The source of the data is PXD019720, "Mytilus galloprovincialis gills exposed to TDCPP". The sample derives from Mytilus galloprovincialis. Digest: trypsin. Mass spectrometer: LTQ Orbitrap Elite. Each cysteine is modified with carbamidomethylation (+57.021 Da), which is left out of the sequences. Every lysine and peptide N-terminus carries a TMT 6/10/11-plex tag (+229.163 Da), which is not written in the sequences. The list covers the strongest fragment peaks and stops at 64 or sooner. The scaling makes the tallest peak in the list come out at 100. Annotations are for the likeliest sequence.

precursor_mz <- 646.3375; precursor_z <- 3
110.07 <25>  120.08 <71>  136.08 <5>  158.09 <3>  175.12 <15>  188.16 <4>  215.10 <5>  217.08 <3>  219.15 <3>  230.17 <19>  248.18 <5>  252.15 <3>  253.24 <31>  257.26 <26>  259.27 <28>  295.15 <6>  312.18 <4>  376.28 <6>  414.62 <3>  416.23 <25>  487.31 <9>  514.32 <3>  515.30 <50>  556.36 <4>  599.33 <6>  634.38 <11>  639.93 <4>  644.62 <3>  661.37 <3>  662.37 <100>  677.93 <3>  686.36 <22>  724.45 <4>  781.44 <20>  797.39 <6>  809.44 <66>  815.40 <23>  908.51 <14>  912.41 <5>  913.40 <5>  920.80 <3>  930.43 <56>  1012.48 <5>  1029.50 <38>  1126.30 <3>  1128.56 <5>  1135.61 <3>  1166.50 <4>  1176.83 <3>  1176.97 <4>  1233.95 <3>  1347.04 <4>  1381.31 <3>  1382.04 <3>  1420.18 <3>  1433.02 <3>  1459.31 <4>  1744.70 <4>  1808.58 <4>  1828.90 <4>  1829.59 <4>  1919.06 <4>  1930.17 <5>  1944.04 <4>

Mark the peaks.
175.12 y1, 312.18 y2, 599.33 y5, 686.36 y6, 815.40 y7, 930.43 y8, 1029.50 y9, 1128.56 y10, 416.23 b2, 515.30 b3, 662.37 b4, 809.44 b5, 908.51 b6, 158.09 y1-NH3, 295.15 y2-NH3, 797.39 y7-H2O, 912.41 y8-H2O, 913.40 y8-NH3, 1012.48 y9-NH3, 487.31 a3, 634.38 a4, 781.44 a5, 215.10 int DV, 217.08 int ES, 110.07 imm H, 120.08 imm F, 230.17 tag ion

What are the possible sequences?
1) ADVFFVVDESSSLHR	high

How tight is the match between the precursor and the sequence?
With a calculated m/z of 646.3371, the error comes to +0.7 ppm.

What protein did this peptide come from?
VWFA domain-containing protein (MGAL_10B019110, A0A8B6EJR9), residues 243 to 257.

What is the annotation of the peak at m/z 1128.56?
The m/z 1128.56 peak is y10, meaning the last 10 residues (VVDESSSLHR), charge 1+.

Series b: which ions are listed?
b2, b3, b4, b5 and b6.